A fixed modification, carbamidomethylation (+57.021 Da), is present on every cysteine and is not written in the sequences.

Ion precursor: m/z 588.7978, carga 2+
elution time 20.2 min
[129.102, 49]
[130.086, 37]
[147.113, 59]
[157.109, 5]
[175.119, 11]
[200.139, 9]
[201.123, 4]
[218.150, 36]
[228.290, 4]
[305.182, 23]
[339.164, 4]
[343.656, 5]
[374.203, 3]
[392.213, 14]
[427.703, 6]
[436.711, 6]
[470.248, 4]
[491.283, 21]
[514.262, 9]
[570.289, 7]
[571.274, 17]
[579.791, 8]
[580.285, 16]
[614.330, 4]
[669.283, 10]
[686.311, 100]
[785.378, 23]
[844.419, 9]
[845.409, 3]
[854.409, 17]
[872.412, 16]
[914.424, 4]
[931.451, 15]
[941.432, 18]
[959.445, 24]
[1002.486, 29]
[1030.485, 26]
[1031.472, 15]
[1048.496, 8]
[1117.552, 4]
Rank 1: REVEGDVSSAK
Estimated probability: 99%
Calculated mass: 1175.5782 Da
Intensity explained: 87%
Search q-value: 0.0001
Protein's organism: Bombyx mori
Residues whose order the peaks leave open: R1-E4, G5-D6
Ions assigned:
686.31  b6
147.11  y1
129.10  y1-H2O
130.09  y1-NH3
218.15  y2
1002.49  a10
1030.49  b10
959.45  b9
305.18  y3
785.38  b7
491.28  y5
941.43  b9-H2O
854.41  b8-H2O
580.29  precursor-NH3++
872.41  b8
931.45  a9
392.21  y4
669.28  b6-NH3
514.26  b4
844.42  a8
200.14  y2-H2O
579.79  precursor-H2O++
436.71  b8++
427.70  b8-H2O++
343.66  b6++
201.12  y2-NH3
374.20  y4-H2O

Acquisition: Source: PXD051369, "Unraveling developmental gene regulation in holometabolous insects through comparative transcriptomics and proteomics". Material from Bombyx mori was analysed. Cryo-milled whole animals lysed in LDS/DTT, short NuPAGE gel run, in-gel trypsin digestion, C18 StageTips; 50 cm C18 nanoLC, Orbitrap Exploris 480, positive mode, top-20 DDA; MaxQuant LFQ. Sample conditions: material: whole animal; time: egg, freshly laid (white); stage: egg. Digest: trypsin. Tandem mass spectra were obtained on Orbitrap Exploris 480 by means of HCD fragmentation.